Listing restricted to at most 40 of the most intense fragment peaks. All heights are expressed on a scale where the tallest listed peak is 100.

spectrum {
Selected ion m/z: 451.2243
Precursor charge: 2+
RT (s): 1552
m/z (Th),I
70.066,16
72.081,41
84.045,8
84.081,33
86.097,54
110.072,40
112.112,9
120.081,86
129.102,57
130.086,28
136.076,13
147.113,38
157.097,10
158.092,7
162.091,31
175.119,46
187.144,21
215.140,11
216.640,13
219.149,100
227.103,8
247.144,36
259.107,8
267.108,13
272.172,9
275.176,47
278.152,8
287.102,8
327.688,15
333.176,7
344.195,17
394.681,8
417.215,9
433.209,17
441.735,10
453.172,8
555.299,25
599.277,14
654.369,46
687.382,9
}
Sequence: (+26.02)-LYHEADK
Reliability: weak, 40%
Other contenders: none close
Marked peaks:
* 129.102 = y1-H2O
* 86.097 = imm L/I
* 275.176 = a2
* 110.072 = imm H
* 147.113 = y1
* 84.081 = imm K-NH3
* 130.086 = y1-NH3
* 599.277 = y5
* 136.076 = imm Y
* 112.112 = a1
* 84.045 = imm E-H2O
* 453.172 = int(HEAD)
* 333.176 = y3

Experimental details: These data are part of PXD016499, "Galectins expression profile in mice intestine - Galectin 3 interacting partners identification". The sample under study is from Mus musculus. The sample: strain: C57BL/6; material: jejunum enterocytes. Digestion: trypsin. Fragmentation type: HCD.